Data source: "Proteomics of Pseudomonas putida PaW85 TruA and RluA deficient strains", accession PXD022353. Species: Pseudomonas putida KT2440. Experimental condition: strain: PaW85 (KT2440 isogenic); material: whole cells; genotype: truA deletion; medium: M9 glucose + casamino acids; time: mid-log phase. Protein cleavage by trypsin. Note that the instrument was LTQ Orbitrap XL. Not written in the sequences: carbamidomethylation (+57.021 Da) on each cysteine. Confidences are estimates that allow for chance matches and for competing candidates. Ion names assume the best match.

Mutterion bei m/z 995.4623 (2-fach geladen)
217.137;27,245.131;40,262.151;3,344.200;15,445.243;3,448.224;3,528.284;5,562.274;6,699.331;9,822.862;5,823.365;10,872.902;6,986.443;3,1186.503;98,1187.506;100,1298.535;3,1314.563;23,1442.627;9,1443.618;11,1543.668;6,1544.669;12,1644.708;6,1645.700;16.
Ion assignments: a2 = 217.137 | b2 = 245.131 | y2 = 262.151 | b3 = 344.200 | b4 = 445.243 | y3 = 448.224 | b5-H2O = 528.284 | y4 = 562.274 | y5 = 699.331 | y13²⁺ = 823.365 | y14²⁺ = 872.902 | precursor-NH3²⁺ = 986.443 | y9 = 1187.506 | y10-NH3 = 1298.535 | y11 = 1443.618 | y12 = 1544.669 | y13 = 1645.700
Best candidate: MLVTTQQPDFEHNWSR via the M+1 peak (confidence 0.75) / MLVTTEQPDFEHNWSR (confidence 0.10)